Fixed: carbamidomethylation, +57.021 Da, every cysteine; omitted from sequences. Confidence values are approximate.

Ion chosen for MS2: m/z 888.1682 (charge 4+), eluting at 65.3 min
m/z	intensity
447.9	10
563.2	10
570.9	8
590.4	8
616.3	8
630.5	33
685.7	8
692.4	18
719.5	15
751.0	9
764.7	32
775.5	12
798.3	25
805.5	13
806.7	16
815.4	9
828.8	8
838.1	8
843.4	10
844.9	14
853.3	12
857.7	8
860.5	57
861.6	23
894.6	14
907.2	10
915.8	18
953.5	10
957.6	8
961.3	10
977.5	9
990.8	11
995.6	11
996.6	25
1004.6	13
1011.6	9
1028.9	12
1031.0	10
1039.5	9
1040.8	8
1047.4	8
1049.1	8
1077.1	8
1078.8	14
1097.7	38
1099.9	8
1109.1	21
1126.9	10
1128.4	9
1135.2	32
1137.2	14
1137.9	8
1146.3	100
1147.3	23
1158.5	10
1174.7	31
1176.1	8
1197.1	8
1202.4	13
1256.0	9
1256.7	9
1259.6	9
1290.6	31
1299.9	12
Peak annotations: 563.2: y5+, 692.4: y6+, 805.5: y7+, 1039.5: y9+, 961.3: y16++, 1004.6: y17++, 1097.7: y19++, 1146.3: y20++, 764.7: y20+++, 798.3: y21+++, 894.6: b8+, 447.9: b8++, 995.6: b9+, 1158.5: b10+, 1259.6: b11+, 630.5: b11++, 815.4: b15++, 1109.1: b20++, 1174.7: b21++, 1256.0: b22++, 1299.9: b23++, 1078.8: b28+++, 1135.2: b30+++, 977.5: b9-H2O+, 806.7: b15-H2O++, 1099.9: b20-H2O++, 1290.6: b23-H2O++
Sequence: HNVYIN[-17.0265]GITYTPVSSTNEKDMYSFLEDMGLK (confidence 35%); alternatively HN[-17.0265]VYINGITYTPVSSTNEKDMYSFLEDMGLK (confidence 35%)

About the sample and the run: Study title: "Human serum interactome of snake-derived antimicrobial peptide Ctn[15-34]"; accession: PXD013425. The sample was sourced from Homo sapiens. The peptides come from proteins digested with trypsin. Fragmentation: CID; instrument: LTQ Orbitrap Velos. The fragment scans are low resolution (about ±0.5 m/z).